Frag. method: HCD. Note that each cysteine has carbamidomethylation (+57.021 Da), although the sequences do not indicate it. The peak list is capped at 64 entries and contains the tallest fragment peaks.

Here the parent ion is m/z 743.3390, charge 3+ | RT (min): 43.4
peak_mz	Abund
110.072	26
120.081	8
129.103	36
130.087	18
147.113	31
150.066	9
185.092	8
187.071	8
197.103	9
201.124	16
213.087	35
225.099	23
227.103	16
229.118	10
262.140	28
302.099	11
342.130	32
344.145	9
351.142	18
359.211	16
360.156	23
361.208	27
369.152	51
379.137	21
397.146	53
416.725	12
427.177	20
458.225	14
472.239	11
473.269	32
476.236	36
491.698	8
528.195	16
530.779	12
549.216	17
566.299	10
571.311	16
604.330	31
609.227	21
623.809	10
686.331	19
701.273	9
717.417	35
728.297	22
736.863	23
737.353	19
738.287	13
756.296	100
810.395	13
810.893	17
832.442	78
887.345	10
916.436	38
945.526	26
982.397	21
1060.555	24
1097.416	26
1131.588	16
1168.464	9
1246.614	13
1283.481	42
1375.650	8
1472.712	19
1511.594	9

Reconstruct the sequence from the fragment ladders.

Since the precursor at m/z 743.3390 has charge 3+, its neutral mass is 2226.995 Da.

y ladder, read from the C-terminal end, beginning with water plus a proton (19.018):
y1 147.113: +128.095 = K
y2 262.140: +115.027 = D
y3 361.208: +99.068 = V
y4 476.236: +115.028 = D
y5 604.330: +128.094 = K
y6 717.417: +113.087 = L/I
y7 832.442: +115.025 = D
y8 945.526: +113.084 = L/I
y9 1060.555: +115.029 = D
y10 1131.588: +71.033 = A
y11 1246.614: +115.026 = D
y12 1375.650: +129.036 = E
y13 1472.712: +97.062 = P
What is left from the last y ion to MH+: 755.29 = a gap, left open

b ladder from the N-terminus, baseline proton = 1.007:
b 397.146: +396.139 = a gap, left open
b 609.227: +212.081 = maybe D + P; order not shown
b 756.296: +147.069 = F
b 982.397: +226.101 = maybe E + P; order not shown
b 1097.416: +115.019 = D
b 1168.464: +71.048 = A
b 1283.481: +115.017 = D
b 1511.594: +228.113 = maybe D + L/I, or E + V, or M + P; order not shown

These singly charged ions give only part of the sequence: [396.139 Da][212.081 Da]FPEDADLDLKDVDK. Any L could be I.

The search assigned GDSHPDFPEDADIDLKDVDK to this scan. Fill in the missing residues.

GDSH weighs 396.139, for the gap of 396.139.
PD weighs 212.080, for the gap of 212.081.
Calculated mass 2226.992 Da; observed 2226.995 Da.

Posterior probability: 99%
Labelled peaks: 110.072 = immonium H; 120.081 = immonium F; 129.103 = y1-H2O; 130.087 = y1-NH3; 147.113 = y1; 185.092 = internal-PD-CO; 187.071 = internal-DA; 197.103 = internal-SH-CO; 201.124 = internal-DI-CO; 213.087 = internal-PD; 225.099 = internal-SH; 227.103 = internal-PE; 229.118 = internal-DI; 262.140 = y2; 302.099 = internal-DAD; 342.130 = internal-PED; 344.145 = internal-DID; 359.211 = y6++; 360.156 = internal-PDF; 361.208 = y3; 369.152 = a4; 379.137 = b4-H2O; 397.146 = b4; 416.725 = y7++; 427.177 = b8++; 458.225 = y4-H2O; 472.239 = internal-DLKD; 473.269 = y8++; 476.236 = y4; 491.698 = b9++; 528.195 = internal-PEDAD; 530.779 = y9++; 549.216 = b10++; 566.299 = y10++; 604.330 = y5; 609.227 = b6; 623.809 = y11++; 717.417 = y6; 728.297 = a7; 736.863 = y13++; 738.287 = b7-H2O; 756.296 = b7; 810.395 = y14++; 810.893 = y14++ 13C; 832.442 = y7; 916.436 = y16++; 945.526 = y8; 982.397 = b9; 1060.555 = y9; 1097.416 = b10; 1131.588 = y10; 1168.464 = b11; 1246.614 = y11; 1283.481 = b12; 1375.650 = y12; 1472.712 = y13; 1511.594 = b14